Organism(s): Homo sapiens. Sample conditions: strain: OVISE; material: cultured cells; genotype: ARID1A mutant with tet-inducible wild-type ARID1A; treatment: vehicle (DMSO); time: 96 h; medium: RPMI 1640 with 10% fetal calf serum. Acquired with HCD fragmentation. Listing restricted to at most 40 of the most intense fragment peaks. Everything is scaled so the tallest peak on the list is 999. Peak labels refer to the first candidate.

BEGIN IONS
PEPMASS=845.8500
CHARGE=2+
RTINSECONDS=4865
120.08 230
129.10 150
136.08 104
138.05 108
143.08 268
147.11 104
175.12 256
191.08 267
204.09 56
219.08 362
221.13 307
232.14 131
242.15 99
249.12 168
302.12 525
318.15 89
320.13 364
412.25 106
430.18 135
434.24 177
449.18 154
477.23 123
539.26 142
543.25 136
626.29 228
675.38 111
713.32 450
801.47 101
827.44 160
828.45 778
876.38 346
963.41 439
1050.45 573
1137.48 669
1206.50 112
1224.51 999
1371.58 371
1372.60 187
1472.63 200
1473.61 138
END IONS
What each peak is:
mz,ion
175.12,y1
232.14,y2
539.26,y5
626.29,y6
713.32,y7
876.38,y8
963.41,y9
1050.45,y10
1137.48,y11
1224.51,y12
1371.58,y13
1472.63,y14
219.08,b2
320.13,b3
1206.50,y12-H2O
302.12,b3-H2O
449.18,b4-H2O
191.08,a2
221.13,internal-TF-CO
249.12,internal-TF
120.08,imm F
136.08,imm Y
Best hit: SMTFSSSSYSSSGYGR - 99%
Formula: C70H103N19O28S
Theoretical neutral mass: 1689.6941 Da
Intensity explained: 71%
Taxon: Homo sapiens
Residues whose order the peaks leave open: S1-M2, S12-Y14